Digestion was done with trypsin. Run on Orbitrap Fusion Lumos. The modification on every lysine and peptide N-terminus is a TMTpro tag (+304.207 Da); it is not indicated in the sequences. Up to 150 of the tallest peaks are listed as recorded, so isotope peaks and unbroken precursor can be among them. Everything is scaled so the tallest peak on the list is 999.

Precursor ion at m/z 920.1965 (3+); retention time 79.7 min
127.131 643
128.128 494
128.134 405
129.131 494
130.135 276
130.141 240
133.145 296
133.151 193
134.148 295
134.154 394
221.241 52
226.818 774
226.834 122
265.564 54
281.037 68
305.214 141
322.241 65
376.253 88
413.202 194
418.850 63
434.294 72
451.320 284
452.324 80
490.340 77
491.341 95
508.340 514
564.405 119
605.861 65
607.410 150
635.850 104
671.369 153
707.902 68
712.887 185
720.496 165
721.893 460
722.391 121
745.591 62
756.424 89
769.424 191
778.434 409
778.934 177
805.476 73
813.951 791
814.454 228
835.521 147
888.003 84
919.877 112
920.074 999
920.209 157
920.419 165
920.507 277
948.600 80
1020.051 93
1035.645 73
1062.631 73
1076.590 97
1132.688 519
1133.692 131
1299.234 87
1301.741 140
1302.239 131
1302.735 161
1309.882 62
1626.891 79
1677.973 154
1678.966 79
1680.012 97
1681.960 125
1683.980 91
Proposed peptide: W[+31.9898]KEGEATLAPSLDLVGK - very likely
Modifications: dioxidation on W1; Monoisotopic mass: 2757.5734 Da; Precursor error: -2.1 ppm; Matched intensity: 66%; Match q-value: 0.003; Precursor neutral mass: 2757.568 Da
Peak identities: {"451.320": "y1", "508.340": "y2", "607.410": "y3", "720.496": "y4", "835.521": "y5", "948.600": "y6", "1035.645": "y7", "1132.688": "y8", "635.850": "b5^2+", "671.369": "b6^2+", "721.893": "b7^2+", "778.434": "b8^2+", "1626.891": "b9", "813.951": "b9^2+", "1020.051": "b13^2+", "1076.590": "b14^2+", "434.294": "y1-NH3", "712.887": "b7-H2O^2+", "769.424": "b8-H2O^2+", "413.202": "internal-PSLD", "305.214": "intact tag", "127.131": "reporter", "128.128": "reporter", "128.134": "reporter", "129.131": "reporter", "130.135": "reporter", "130.141": "reporter", "133.145": "reporter", "133.151": "reporter", "134.148": "reporter", "134.154": "reporter", "452.324": "y1 13C", "722.391": "b7^2+ 13C", "778.934": "b8^2+ 13C", "814.454": "b9^2+ 13C", "1133.692": "y8 13C"}